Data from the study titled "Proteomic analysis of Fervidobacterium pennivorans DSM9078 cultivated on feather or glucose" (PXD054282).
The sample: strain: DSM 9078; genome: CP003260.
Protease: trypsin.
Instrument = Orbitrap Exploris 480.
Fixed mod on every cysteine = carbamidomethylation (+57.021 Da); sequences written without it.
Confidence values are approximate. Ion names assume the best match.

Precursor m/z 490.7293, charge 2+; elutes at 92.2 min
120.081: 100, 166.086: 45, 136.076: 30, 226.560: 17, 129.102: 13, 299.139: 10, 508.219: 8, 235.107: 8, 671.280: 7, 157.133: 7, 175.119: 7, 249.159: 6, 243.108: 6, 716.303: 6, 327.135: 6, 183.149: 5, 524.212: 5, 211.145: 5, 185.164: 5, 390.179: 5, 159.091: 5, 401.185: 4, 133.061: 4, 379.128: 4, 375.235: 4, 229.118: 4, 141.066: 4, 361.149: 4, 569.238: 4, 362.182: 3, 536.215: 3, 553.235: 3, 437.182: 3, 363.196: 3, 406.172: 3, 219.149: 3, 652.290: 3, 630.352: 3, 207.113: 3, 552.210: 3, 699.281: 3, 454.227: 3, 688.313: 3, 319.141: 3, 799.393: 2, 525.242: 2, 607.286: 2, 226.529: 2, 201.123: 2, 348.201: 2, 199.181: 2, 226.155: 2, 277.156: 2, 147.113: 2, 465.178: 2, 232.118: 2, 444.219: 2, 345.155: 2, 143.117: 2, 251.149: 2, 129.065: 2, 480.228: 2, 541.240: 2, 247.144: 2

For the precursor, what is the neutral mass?
979.444 Da, the result of (m/z minus 1.00728) times 2.

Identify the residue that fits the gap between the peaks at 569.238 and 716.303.
It works out to 147.065, which fits phenylalanine (F) (residue mass 147.068).

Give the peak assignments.
166.09 = y1+; 327.14 = b2+; 569.24 = b5+; 716.30 = b6+; 247.14 = y2-H2O+; 437.18 = b4-H2O+; 552.21 = b5-NH3+; 699.28 = b6-NH3+; 299.14 = a2+; 541.24 = a5+; 688.31 = a6+; 129.07 = internal AG; 207.11 = internal YA-CO; 235.11 = internal YA; 243.11 = internal AGN; 319.14 = internal GNF; 390.18 = internal AGNF; 406.17 = internal YAGN; 120.08 = Imm-F; 136.08 = Imm-Y

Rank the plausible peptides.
{"YYAGNFVF": "good"}